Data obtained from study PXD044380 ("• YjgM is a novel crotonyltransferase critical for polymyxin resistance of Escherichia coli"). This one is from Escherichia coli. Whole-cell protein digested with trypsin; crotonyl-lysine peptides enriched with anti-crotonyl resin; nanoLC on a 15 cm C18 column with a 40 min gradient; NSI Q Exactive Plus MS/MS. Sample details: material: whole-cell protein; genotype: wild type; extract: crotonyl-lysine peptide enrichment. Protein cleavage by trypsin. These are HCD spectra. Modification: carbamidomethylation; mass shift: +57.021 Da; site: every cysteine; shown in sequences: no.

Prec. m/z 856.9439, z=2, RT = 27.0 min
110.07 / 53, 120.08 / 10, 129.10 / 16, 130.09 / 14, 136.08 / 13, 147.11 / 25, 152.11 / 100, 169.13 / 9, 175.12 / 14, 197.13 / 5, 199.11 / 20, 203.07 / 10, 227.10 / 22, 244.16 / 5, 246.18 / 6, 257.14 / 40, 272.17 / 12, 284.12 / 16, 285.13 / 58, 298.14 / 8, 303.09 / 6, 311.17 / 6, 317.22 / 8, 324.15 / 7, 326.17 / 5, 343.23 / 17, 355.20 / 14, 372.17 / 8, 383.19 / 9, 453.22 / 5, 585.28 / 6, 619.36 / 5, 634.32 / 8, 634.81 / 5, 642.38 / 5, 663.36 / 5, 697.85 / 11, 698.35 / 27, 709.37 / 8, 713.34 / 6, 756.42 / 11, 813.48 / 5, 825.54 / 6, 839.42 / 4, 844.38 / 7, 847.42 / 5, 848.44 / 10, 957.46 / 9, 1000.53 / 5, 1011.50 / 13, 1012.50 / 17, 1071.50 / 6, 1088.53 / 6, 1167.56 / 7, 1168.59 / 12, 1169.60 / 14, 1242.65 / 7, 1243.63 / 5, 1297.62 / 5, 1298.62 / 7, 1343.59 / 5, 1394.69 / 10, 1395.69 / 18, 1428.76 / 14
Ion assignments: 147.11 [y1 +K], 246.18 [y2 +V], 317.22 [y3 +A], 642.38 [y5 +K[Crotonyl]E], 756.42 [y6 +N], 1242.65 [y10], 1428.76 [y12 +SV], 285.13 [b2 +HF], 372.17 [b3 +S], 585.28 [b5 +VN], 713.34 [b6 +Q], 844.38 [b7 +M], 957.46 [b8 +I], 1071.50 [b9 +N], 634.32 [b10^2+ +K[Crotonyl]], 129.10 [y1-18], 130.09 [y1-17], 453.22 [b4-18], 257.14 [a2], 848.44 [parent-17^2+], 110.07 [imm. H], 120.08 [imm. F]
Interpretation: HFSVNQMINK[Crotonyl]EAVK [near certain, 99%]
Modified residues: crotonylation on K10 | Chemical formula: C76H121N21O22S | Cleavages seen: 12 of 13 | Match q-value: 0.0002 | Stretches of unproven order: H1-F2